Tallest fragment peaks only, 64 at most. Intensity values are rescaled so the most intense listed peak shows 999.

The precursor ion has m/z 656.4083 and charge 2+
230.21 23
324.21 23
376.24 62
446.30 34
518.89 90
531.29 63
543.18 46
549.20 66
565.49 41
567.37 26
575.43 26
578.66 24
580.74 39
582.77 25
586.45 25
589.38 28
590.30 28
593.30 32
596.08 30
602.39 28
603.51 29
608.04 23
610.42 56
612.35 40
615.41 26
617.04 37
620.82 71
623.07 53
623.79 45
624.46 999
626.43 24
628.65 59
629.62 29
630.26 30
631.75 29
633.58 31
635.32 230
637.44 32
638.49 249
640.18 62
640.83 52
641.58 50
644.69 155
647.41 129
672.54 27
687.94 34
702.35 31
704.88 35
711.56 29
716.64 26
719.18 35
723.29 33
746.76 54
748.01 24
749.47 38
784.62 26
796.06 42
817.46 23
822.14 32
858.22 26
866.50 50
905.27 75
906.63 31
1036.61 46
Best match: [+229.1629]-LM[+15.9949]VIFSK[+229.1629] (90%)
Cleavages seen: 3 of 6 | Protein's organism: Homo sapiens | Neutral mass: 1310.802 Da
What each peak is:
647.41 → precursor-H2O++
376.24 → y1+
610.42 → y3+
446.30 → y2-NH3+
593.30 → y3-NH3+
702.35 → b4+
589.38 → b3+

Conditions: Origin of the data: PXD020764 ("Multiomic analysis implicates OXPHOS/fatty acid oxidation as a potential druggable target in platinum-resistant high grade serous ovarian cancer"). This one is from Homo sapiens. Sample conditions: material: cells; health: high grade serous ovarian cancer; extract: acetyl-lysine peptide enrichment (acetylome); multiplexed conditions: cell line pairs (platinum-sensitive and resistant), carboplatin 8 h, 24 h or vehicle, plus bridge channel. Cleavage enzyme: trypsin. The instrument in this experiment was Orbitrap Fusion; ions were fragmented by CID. Fragment tolerance: 0.5 m/z.